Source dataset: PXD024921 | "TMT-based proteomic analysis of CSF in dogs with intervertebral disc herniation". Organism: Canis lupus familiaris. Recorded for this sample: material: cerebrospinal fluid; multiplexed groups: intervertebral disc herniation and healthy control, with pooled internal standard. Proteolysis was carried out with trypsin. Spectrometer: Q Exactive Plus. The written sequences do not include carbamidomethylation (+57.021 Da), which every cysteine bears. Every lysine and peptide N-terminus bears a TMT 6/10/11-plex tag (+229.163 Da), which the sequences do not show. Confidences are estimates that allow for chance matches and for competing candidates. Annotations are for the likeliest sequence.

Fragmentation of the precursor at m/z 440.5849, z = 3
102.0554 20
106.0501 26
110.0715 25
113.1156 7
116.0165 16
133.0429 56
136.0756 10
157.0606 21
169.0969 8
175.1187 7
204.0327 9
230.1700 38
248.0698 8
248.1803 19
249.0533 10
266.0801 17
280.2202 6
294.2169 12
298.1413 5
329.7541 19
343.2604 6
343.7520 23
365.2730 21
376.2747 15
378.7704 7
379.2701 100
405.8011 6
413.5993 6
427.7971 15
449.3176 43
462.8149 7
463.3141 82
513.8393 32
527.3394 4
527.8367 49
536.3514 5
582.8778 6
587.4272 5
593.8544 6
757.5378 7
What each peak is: y1 106.0501, y2 266.0801, b1 587.4272, b1^2 294.2169, b2^2 343.7520, b3 757.5378, b3^2 379.2701, b4^2 427.7971, b5^2 463.3141, b6^2 527.8367, y2-H2O 248.0698, internal AP 169.0969, internal PAE 298.1413, imm E 102.0554, imm C(cam) 133.0429, cleaved tag 230.1700
Assignment: KVAPAECS
P(correct): 99%
Molecular formula: C51[13C]8H100N12[15N]2O17S; Mass error: +0.6 ppm; Share of listed intensity explained: 60%; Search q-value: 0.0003; Order taken from the database: none